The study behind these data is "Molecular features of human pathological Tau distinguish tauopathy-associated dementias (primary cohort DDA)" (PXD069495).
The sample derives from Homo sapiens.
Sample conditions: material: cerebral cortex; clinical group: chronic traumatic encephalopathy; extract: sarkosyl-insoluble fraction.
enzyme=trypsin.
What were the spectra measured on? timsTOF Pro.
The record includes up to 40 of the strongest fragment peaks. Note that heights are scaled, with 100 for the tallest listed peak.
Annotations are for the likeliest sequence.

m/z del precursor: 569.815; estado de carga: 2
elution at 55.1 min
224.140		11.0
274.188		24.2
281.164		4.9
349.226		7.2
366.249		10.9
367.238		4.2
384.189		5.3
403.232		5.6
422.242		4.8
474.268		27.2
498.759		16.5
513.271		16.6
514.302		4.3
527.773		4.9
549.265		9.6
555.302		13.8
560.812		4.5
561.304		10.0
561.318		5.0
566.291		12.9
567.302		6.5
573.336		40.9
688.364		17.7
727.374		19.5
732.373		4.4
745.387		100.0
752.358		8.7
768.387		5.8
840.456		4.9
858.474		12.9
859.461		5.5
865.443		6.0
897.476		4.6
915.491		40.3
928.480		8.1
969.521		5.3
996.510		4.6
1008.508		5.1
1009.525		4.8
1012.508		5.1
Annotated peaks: nothing assigned
Possible sequences: unknown